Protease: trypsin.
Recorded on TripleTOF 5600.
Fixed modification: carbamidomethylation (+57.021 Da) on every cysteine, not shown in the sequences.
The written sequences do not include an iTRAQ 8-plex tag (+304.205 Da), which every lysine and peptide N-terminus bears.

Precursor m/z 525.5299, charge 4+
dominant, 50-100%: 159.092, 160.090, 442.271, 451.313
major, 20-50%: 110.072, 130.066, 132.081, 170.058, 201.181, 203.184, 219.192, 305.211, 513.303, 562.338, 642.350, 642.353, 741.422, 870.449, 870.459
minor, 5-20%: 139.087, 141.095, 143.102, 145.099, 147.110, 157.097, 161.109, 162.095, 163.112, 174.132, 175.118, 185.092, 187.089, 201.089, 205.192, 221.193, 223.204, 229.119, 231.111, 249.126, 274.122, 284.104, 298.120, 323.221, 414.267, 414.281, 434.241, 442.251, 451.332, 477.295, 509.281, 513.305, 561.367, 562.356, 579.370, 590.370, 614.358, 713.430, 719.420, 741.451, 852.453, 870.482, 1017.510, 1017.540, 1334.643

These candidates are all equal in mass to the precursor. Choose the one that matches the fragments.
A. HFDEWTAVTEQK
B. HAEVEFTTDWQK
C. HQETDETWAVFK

HAEVEFTTDWQK (B).

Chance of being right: 0.99
Ion assignments: 110.072 is immonium H | 159.092 is immonium W | 305.211 is cleaved tag | 414.281 is a1 | 442.271 is b1 | 451.313 is y1 | 513.305 is b2 | 561.367 is y2-H2O | 562.356 is y2-NH3 | 579.370 is y2 | 614.358 is a3 | 642.350 is b3 | 741.422 is b4 | 852.453 is b5-H2O | 870.459 is b5 | 1017.540 is b6 | 1334.643 is b9